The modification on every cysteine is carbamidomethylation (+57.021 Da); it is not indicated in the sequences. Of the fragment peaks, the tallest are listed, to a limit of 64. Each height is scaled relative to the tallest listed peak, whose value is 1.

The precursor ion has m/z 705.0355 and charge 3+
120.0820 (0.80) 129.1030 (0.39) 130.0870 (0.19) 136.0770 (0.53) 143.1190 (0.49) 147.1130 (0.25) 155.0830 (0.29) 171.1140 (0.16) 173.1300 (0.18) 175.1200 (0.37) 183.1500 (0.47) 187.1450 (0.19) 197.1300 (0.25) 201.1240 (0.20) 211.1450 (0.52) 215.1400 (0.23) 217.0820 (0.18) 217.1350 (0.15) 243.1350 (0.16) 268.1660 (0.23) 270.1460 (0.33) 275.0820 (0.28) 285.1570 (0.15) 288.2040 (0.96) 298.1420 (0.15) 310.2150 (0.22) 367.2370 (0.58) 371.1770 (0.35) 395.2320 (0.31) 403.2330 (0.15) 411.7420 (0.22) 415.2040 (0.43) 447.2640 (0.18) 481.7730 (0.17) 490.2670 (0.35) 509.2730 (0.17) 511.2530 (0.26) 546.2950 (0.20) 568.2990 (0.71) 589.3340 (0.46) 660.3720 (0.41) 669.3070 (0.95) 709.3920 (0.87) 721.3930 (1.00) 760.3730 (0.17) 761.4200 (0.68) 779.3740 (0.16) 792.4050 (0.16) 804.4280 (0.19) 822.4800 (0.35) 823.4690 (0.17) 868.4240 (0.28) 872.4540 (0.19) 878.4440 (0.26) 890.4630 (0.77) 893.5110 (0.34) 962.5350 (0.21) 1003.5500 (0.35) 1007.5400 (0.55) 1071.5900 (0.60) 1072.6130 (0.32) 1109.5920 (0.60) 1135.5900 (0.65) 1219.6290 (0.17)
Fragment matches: 129.1030 [y1-H2O] | 130.0870 [y1-NH3] | 136.0770 [immonium Y] | 147.1130 [y1] | 197.1300 [a2] | 268.1660 [int(PGI)] | 285.1570 [int(GIN)] | 310.2150 [int(PIV)] | 367.2370 [a4] | 371.1770 [int(CPI)] | 395.2320 [b4] | 415.2040 [int(PGIM[+15.9949])] | 509.2730 [b5] | 511.2530 [y4] | 568.2990 [y10^2] | 669.3070 [b6] | 721.3930 [y6] | 804.4280 [y7-CH4SO] | 868.4240 [y7] | 1071.5900 [y10-CH4SO] | 1135.5900 [y10]
Proposed sequence: [-17.0265]-QIGINCPIVPGIM[+15.9949]PISNYK
Match confidence: 0.90
Other possibilities: n/a
Mods: cyclisation to pyroglutamate on the N-terminus and oxidation on M13; Monoisotopic mass: 2112.0748 Da; Precursor mass error: +4.7 ppm; Cleavages seen: 8 of 18; Observed mass: 2112.085 Da; Residues the ladder does not order: Q1-I4, P7-V9, P10-I12, P14-I15, S16-Y18

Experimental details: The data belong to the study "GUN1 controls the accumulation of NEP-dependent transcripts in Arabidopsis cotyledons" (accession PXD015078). The sample analysed here came from Arabidopsis thaliana. Experimental condition: strain: Col-0; genotype: wild type; material: seedlings (cotyledons); treatment: lincomycin; time: 6 days after sowing; extract: soluble protein fraction. Proteolysis: trypsin. The measurements were made on Q Exactive.